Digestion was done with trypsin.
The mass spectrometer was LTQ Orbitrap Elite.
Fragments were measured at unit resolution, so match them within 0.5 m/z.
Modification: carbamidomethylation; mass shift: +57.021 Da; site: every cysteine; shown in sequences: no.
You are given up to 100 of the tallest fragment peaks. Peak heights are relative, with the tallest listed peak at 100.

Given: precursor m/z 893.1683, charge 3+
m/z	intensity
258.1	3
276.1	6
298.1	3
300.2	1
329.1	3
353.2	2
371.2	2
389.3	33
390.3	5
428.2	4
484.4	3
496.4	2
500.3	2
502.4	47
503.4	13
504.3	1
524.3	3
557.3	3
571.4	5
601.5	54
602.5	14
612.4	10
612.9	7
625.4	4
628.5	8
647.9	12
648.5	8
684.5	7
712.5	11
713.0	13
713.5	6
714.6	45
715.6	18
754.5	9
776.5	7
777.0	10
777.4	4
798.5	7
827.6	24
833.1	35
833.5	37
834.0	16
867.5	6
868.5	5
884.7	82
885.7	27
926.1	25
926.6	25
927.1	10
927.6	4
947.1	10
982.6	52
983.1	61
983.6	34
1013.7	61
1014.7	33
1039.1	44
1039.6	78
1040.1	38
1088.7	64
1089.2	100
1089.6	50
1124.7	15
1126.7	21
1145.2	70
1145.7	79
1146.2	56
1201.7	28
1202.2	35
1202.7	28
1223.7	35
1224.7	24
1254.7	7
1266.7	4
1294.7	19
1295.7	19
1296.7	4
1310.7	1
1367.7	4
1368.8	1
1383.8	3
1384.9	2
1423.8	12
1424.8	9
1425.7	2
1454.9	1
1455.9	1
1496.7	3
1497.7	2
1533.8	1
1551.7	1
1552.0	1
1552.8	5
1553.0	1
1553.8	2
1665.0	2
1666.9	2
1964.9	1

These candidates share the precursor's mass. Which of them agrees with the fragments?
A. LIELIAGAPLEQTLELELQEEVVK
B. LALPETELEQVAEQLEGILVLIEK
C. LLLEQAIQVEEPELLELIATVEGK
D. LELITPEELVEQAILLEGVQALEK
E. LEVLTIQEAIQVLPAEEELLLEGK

B, LALPETELEQVAEQLEGILVLIEK.

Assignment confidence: 0.99
Fragment assignments: y2+ = 276.1 | y3+ = 389.3 | y4+ = 502.4 | y5+ = 601.5 | y6+ = 714.6 | y7+ = 827.6 | y8+ = 884.7 | y9+ = 1013.7 | y10+ = 1126.7 | y11+ = 1254.7 | y12+ = 1383.8 | y13+ = 1454.9 | b3+ = 298.1 | b5+ = 524.3 | b6+ = 625.4 | b7+ = 754.5 | b8+ = 867.5 | b10+ = 1124.7 | b11+ = 1223.7 | b11++ = 612.4 | b12+ = 1294.7 | b12++ = 647.9 | b13+ = 1423.8 | b13++ = 712.5 | b14++ = 776.5 | b15+ = 1665.0 | b15++ = 833.1 | b17++ = 926.1 | b18++ = 982.6 | b19++ = 1039.1 | b20++ = 1088.7 | b21++ = 1145.2 | b22++ = 1201.7 | y2-H2O+ = 258.1 | y3-H2O+ = 371.2 | y4-H2O+ = 484.4 | a5+ = 496.4 | y3+ iso1 = 390.3 | y4+ iso1 = 503.4 | y5+ iso1 = 602.5 | y6+ iso1 = 715.6 | y8+ iso1 = 885.7 | y9+ iso1 = 1014.7 | b11+ iso1 = 1224.7 | b12+ iso1 = 1295.7 | y12+ iso1 = 1384.9 | b13+ iso1 = 1424.8 | y13+ iso1 = 1455.9